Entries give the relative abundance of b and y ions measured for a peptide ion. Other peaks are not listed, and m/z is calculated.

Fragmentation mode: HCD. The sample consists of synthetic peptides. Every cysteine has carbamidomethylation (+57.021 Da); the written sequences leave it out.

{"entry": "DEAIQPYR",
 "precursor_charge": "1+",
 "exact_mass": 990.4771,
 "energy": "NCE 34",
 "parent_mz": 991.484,
 "peaks": [[175.119, 36, "y1"], [245.077, 30, "b2"], [316.114, 97, "b3"], [338.182, 1, "y2"], [429.198, 32, "b4"], [435.235, 36, "y3"], [557.257, 6, "b5"], [563.294, 9, "y4"], [654.309, 2, "b6"], [676.378, 6, "y5"], [747.415, 53, "y6"], [876.457, 100, "y7"]]}

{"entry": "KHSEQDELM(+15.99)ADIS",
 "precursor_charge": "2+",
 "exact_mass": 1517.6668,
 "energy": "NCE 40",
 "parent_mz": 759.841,
 "peaks": [[106.050, 3, "y1"], [110.071, 62, "imm(H)"], [219.134, 28, "y2"], [266.161, 70, "b2"], [353.193, 15, "b3"], [363.164, 28, "b6²⁺"], [427.686, 44, "b7²⁺"], [482.236, 20, "b4"], [484.228, 40, "b8²⁺"], [557.745, 17, "b9²⁺"], [593.264, 10, "b10²⁺"], [610.294, 23, "b5"], [707.319, 13, "b12²⁺"], [725.321, 56, "b6"], [854.364, 100, "b7"], [967.448, 86, "b8"], [1114.483, 5, "b9"], [1300.547, 5, "b11"]]}

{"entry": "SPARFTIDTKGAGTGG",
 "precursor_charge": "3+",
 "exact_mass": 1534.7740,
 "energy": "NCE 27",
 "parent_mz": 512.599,
 "peaks": [[133.061, 100, "y2"], [185.092, 19, "b2"], [206.619, 2, "b4²⁺"], [234.108, 11, "y3"], [256.129, 3, "b3"], [280.153, 4, "b5²⁺"], [291.130, 4, "y4"], [324.669, 2, "y8²⁺"], [330.677, 44, "b6²⁺"], [382.183, 2, "y9²⁺"], [387.219, 14, "b7²⁺"], [412.230, 7, "b4"], [419.188, 8, "y6"], [438.725, 3, "y10²⁺"], [444.732, 25, "b8²⁺"], [495.256, 5, "b9²⁺"], [547.283, 13, "y7"], [559.299, 12, "b5"], [587.814, 6, "b11²⁺"], [623.333, 9, "b12²⁺"], [640.833, 7, "y13²⁺"], [648.331, 32, "y8"], [651.844, 14, "b13²⁺"], [660.346, 70, "b6"], [676.352, 59, "y14²⁺"], [702.367, 25, "b14²⁺"], [724.878, 20, "y15²⁺"], [730.878, 8, "b15²⁺"], [763.358, 77, "y9"], [773.430, 21, "b7"], [876.442, 10, "y10"], [888.457, 18, "b8"], [989.505, 11, "b9"]]}

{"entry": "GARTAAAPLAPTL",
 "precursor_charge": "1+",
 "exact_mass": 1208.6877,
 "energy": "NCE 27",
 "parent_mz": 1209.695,
 "peaks": [[285.167, 17, "b3"], [330.202, 23, "y3"], [457.252, 15, "b5"], [528.289, 17, "b6"], [599.326, 48, "b7"], [611.376, 100, "y6"], [809.463, 29, "b9"], [880.500, 60, "b10"], [1078.600, 17, "b12"], [1081.636, 21, "y11"]]}

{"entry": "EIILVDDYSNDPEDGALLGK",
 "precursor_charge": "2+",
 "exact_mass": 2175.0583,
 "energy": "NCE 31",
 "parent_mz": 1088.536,
 "peaks": [[147.113, 6, "y1"], [204.134, 39, "y2"], [243.134, 95, "b2"], [317.218, 27, "y3"], [356.218, 100, "b3"], [430.302, 23, "y4"], [469.302, 37, "b4"], [501.340, 5, "y5"], [558.361, 39, "y6"], [568.370, 8, "b5"], [673.388, 13, "y7"], [683.397, 2, "b6"], [798.424, 3, "b7"], [802.430, 2, "y8"], [899.483, 80, "y9"], [961.488, 1, "b8"], [1014.510, 11, "y10"], [1128.553, 11, "y11"], [1215.585, 21, "y12"], [1378.649, 10, "y13"], [1493.675, 7, "y14"], [1608.702, 21, "y15"], [1707.771, 9, "y16"], [1820.855, 3, "y17"]]}